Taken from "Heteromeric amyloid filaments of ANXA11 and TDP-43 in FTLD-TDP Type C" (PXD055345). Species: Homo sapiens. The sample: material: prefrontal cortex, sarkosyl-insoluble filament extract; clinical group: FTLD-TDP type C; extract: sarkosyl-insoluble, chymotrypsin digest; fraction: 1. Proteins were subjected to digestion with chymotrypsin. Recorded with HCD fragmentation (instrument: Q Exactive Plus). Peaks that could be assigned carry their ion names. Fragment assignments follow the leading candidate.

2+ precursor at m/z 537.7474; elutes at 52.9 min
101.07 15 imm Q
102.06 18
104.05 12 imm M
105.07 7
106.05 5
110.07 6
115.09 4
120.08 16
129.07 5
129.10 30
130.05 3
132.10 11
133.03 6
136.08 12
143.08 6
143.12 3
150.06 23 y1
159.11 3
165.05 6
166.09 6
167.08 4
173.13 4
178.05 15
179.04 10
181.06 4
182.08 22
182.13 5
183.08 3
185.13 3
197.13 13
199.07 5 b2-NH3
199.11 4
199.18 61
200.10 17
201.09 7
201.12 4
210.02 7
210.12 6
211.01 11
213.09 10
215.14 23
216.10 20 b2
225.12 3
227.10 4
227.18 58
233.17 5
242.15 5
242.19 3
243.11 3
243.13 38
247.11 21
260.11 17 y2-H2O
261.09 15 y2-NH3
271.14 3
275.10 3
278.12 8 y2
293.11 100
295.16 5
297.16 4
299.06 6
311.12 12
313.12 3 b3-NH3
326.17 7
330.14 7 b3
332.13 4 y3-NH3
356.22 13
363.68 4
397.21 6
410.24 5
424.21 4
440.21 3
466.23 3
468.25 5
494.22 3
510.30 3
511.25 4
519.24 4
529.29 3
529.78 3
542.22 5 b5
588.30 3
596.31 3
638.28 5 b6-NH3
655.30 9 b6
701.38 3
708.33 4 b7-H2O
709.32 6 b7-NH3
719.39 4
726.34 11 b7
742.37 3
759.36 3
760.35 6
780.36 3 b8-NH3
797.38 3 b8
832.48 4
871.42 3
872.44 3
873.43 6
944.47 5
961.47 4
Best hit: SQNPDLAAQM
Match probability: 99%
Not ruled out: none close
Modifications: none | Chemical formula: C43H71N13O17S | Precursor error: -0.8 ppm | Share of listed intensity explained: 19% | Backbone bonds with an ion: 7 of 9 | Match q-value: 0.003 | Termini: one end was not made by the enzyme | Order not shown by the fragments: S1-Q2, P4-D5